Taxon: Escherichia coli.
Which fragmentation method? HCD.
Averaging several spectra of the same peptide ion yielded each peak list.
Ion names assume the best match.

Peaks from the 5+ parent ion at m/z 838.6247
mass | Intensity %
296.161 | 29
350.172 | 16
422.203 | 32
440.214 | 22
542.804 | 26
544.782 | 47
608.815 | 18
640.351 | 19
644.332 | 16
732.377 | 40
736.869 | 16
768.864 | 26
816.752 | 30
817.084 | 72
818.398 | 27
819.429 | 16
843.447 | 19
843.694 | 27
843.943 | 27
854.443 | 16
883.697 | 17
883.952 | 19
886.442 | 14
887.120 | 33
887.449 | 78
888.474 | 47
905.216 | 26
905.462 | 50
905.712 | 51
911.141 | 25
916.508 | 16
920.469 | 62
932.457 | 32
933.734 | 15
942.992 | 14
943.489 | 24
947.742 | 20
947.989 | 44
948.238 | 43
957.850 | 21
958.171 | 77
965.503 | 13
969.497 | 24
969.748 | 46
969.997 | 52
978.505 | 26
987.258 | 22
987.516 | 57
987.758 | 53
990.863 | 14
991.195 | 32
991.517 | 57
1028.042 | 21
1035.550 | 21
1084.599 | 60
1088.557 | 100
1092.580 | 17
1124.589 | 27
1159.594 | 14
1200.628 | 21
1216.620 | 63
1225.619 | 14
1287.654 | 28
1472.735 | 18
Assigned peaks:
| m/z | ion |
|---|---|
| 854.443 | y7 |
| 991.517 | y8 +H |
| 1088.557 | y9 +P |
| 544.782 | y9^2 |
| 1159.594 | y10 +A |
| 1216.620 | y11 +G |
| 608.815 | y11^2 |
| 1287.654 | y12 +A |
| 644.332 | y12^2 |
| 943.489 | y18^2 |
| 1092.580 | y21^2 +KVA |
| 991.195 | y29^3 |
| 1124.589 | y33^3 |
| 969.997 | y19-H2O^2 |
| 296.161 | b3-H2O |
| 440.214 | b5-H2O |
| 1200.628 | b24-NH3^2 |
Assignment: ELASGLSC(cam)PVGFKN(deam)GTDGTIKVAIDAIN(deam)AAGAPHC(cam)FLSVTK
Estimated confidence: fairly high
Not ruled out: none in contention
PTMs: carbamidomethylation on C8, deamidation on N14, deamidation on N28 and carbamidomethylation on C35
Chemical formula: C183H294N48O60S2
Intensity explained: 28%
Cleavages seen: 10 of 40
Taxon: Escherichia coli
Stretches of unproven order: E1-C8, P9-F12, K13-I20, K21-A23, I24-A29, C35-K41